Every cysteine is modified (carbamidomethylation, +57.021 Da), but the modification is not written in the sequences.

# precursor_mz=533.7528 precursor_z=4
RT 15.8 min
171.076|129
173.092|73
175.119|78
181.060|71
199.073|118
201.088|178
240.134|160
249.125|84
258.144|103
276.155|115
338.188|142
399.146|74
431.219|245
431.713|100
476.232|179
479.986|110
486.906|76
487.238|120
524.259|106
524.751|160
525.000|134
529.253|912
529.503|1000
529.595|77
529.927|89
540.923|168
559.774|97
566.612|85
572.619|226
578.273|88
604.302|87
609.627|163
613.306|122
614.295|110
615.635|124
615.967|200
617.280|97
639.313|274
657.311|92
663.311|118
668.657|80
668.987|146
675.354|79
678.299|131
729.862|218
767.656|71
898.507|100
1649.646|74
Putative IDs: {"ESAEEKPKDAADGEAKAEEK": "99%"}
Calculated monoisotopic mass: 2130.9917 Da; Error: -4.5 ppm; Backbone bonds with an ion: 12 of 19; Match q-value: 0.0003; Precursor neutral mass: 2130.982 Da
Annotated peaks: y2 +EK = 276.155, y4 +AE = 476.232, y6 +AK = 675.354, y6 2+ = 338.188, y8 2+ +GE = 431.219, y10 2+ +AD = 524.259, y11 2+ +A = 559.774, y12 2+ +D = 617.280, y14 2+ +PK = 729.862, y14 3+ = 486.906, y15 3+ +K = 529.595, y16 3+ +E = 572.619, y17 3+ +E = 615.635, y18 3+ +A = 639.313, y2-H2O = 258.144, b2-H2O = 199.073, b4-H2O = 399.146, precursor-H2O 4+ = 529.253, precursor-NH3 4+ = 529.503, internal-AE-CO = 173.092, internal-AE = 201.088, y14 3+ isotope = 487.238, y15 3+ isotope = 529.927, y17 3+ isotope = 615.967

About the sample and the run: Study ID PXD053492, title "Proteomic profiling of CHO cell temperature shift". The sample analysed here came from Cricetulus griseus. The sample: strain: CHO-K1 (monoclonal antibody producing); material: cells; medium: SFM-II; treatment: 37 °C (no shift). Proteolytic enzyme: trypsin. The peptide ions were fragmented by HCD; the mass spectrometer was Orbitrap Eclipse.